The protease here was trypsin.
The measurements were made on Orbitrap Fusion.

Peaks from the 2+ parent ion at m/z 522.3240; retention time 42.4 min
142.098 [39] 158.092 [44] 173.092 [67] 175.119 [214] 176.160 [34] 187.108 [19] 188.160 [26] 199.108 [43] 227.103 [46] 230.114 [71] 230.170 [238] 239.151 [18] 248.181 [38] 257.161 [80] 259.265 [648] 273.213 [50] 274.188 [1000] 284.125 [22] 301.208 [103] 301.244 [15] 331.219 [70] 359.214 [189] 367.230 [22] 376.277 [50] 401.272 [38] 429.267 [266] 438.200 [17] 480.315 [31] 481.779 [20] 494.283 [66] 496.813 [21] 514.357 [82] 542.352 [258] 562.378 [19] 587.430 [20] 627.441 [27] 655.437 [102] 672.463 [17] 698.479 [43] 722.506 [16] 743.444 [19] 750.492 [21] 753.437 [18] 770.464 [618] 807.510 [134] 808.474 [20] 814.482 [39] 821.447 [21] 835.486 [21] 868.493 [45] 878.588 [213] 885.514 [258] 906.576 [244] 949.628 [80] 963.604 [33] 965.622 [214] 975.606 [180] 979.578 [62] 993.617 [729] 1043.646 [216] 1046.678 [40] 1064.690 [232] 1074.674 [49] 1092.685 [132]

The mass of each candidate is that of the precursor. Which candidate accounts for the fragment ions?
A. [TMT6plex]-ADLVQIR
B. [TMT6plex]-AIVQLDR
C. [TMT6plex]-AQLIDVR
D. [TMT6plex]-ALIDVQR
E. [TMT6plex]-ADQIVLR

Option: C; peptide: [TMT6plex]-AQLIDVR.

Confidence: 0.99
Peak annotations:
158.092,y1-NH3
175.119,y1
230.170,whole tag
257.161,y2-NH3
273.213,a1
274.188,y2
301.208,b1
401.272,a2
429.267,b2
514.357,a3
542.352,b3
627.441,a4
655.437,b4
743.444,y6
753.437,b5-NH3
770.464,b5
1043.646,precursor